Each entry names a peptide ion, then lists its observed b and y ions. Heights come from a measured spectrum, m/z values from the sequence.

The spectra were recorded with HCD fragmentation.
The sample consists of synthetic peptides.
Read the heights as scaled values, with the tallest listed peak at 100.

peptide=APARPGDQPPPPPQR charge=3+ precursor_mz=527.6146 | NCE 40
• 169.10|10 <b2>
• 175.12|11 <y1>
• 240.13|2 <b3>
• 249.15|11 <y4(2+)>
• 297.67|16 <y5(2+)>
• 333.17|1 <b7(2+)>
• 346.20|23 <y6(2+)>
• 394.72|8 <y7(2+)>
• 396.24|12 <b4>
• 397.20|12 <b8(2+)>
• 400.23|14 <y3>
• 445.73|6 <b9(2+)>
• 493.29|4 <b5>
• 497.28|52 <y4>
• 594.34|100 <y5>
• 665.34|88 <b7>
• 671.35|1 <y12(2+)>
• 691.39|86 <y6>
• 706.87|7 <y13(2+)>
• 755.40|4 <y14(2+)>
• 788.44|15 <y7>
• 793.40|65 <b8>
• 916.50|1 <y8>

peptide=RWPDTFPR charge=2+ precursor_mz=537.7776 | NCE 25
• 175.12|2 <y1>
• 272.17|2 <y2>
• 343.19|4 <b2>
• 520.29|100 <y4>
• 555.27|97 <b4>
• 656.32|2 <b5>
• 732.37|12 <y6>
• 803.38|14 <b6>
• 900.44|6 <b7>
• 918.45|22 <y7>

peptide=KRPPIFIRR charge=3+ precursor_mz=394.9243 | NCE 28
• 166.11|2 <y2(2+)>
• 175.12|43 <y1>
• 222.66|6 <y3(2+)>
• 240.16|5 <b4(2+)>
• 285.20|11 <b2>
• 296.19|6 <y4(2+)>
• 296.70|8 <b5(2+)>
• 331.22|4 <y2>
• 370.23|15 <b6(2+)>
• 401.26|14 <y6(2+)>
• 444.30|8 <y3>
• 449.78|100 <y7(2+)>
• 504.83|23 <b8(2+)>
• 591.37|12 <y4>
• 592.39|9 <b5>
• 739.46|4 <b6>
• 801.51|3 <y6>

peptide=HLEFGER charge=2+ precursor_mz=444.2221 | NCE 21
• 175.12|10 <y1>
• 251.15|74 <b2>
• 361.18|4 <y3>
• 375.69|1 <y6(2+)>
• 380.19|7 <b3>
• 508.25|20 <y4>
• 527.26|2 <b4>
• 584.28|1 <b5>
• 637.29|100 <y5>
• 713.33|8 <b6>
• 750.38|53 <y6>

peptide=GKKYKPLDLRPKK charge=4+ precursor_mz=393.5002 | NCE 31
• 147.11|16 <y1>
• 186.12|17 <b2>
• 303.19|24 <b5(2+)>
• 314.22|8 <b3>
• 321.23|100 <y5(2+)>
• 322.87|16 <y8(3+)>
• 351.72|5 <b6(2+)>
• 372.26|7 <y3>
• 378.74|6 <y6(2+)>
• 408.26|3 <b7(2+)>
• 419.93|1 <y10(3+)>
• 435.28|11 <y7(2+)>
• 462.63|10 <y11(3+)>
• 465.77|34 <b8(2+)>
• 475.63|5 <b12(3+)>
• 477.28|15 <b4>
• 483.81|49 <y8(2+)>
• 528.36|3 <y4>
• 547.86|4 <y9(2+)>
• 605.38|5 <b5>
• 629.39|7 <y10(2+)>
• 641.45|9 <y5>
• 756.47|16 <y6>
• 757.48|6 <y12(2+)>
• 869.56|7 <y7>
• 966.61|4 <y8>

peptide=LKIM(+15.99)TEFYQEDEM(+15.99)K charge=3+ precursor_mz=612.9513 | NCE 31
• 147.11|20 <y1>
• 242.19|16 <b2>
• 294.15|33 <y2>
• 355.27|7 <b3>
• 366.70|7 <b6(2+)>
• 398.16|7 <y6(2+)>
• 423.19|18 <y3>
• 440.24|4 <b7(2+)>
• 479.69|9 <y7(2+)>
• 502.31|13 <b4>
• 538.22|49 <y4>
• 603.35|7 <b5>
• 667.26|100 <y5>
• 668.27|29 <y10(2+)>
• 732.40|42 <b6>
• 795.32|62 <y6>
• 879.46|84 <b7>
• 958.38|24 <y7>
• 1042.53|18 <b8>
• 1105.45|7 <y8>
• 1170.59|2 <b9>

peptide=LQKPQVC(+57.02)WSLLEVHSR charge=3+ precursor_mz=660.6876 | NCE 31
• 175.12|32 <y1>
• 200.11|6 <y3(2+)>
• 242.15|50 <b2>
• 249.64|6 <y4(2+)>
• 262.15|18 <y2>
• 314.16|3 <y5(2+)>
• 370.71|15 <y6(2+)>
• 399.21|32 <y3>
• 427.25|3 <y7(2+)>
• 427.73|3 <b7(2+)>
• 470.76|6 <y8(2+)>
• 498.28|47 <y4>
• 520.77|6 <b8(2+)>
• 564.29|6 <b9(2+)>
• 627.32|91 <y5>
• 694.42|9 <b6>
• 740.40|100 <y6>
• 757.38|12 <y12(2+)>
• 791.43|6 <b13(2+)>
• 805.91|50 <y13(2+)>
• 853.49|47 <y7>
• 869.96|38 <y14(2+)>
• 940.52|56 <y8>
• 1126.60|26 <y9>
• 1127.57|15 <b9>
• 1286.63|32 <y10>
• 1385.70|18 <y11>